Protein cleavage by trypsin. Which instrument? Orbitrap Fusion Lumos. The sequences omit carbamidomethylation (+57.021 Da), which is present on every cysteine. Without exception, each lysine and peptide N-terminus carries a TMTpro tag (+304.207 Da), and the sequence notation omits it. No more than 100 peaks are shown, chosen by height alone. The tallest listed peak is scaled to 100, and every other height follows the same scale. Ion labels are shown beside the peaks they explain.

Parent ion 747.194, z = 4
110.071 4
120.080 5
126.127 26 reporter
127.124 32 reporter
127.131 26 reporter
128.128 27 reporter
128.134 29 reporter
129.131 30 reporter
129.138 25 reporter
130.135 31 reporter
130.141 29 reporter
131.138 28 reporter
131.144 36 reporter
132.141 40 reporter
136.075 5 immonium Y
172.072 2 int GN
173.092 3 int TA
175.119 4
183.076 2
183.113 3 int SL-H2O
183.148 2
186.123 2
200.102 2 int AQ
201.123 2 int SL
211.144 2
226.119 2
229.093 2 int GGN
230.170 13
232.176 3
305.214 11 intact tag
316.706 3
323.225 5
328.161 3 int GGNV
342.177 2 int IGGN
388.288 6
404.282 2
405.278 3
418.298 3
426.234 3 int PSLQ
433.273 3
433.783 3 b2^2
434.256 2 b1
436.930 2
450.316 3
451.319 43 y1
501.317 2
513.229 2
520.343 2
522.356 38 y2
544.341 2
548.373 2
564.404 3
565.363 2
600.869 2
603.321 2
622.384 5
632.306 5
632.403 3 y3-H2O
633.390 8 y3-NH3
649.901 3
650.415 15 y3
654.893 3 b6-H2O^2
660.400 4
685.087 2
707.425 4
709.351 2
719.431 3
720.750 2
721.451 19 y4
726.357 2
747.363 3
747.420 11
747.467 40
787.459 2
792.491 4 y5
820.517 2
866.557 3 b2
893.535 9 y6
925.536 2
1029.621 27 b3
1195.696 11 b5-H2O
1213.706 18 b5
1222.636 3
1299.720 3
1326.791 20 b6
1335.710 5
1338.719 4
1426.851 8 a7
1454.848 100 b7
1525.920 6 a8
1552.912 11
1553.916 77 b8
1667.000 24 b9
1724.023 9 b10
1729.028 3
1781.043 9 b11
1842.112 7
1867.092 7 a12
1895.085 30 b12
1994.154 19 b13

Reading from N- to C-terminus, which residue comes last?
Lysine (K)

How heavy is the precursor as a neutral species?
First m/z − 1.00728, then × 4: 2984.747 Da.

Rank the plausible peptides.
EKYPSLQVIGGNVVTAAQAK, probability 99%

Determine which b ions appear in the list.
b1, b2, b3, b5, b6, b7, b8, b9, b10, b11, b12 and b13.

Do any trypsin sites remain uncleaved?
1 altogether: after K2.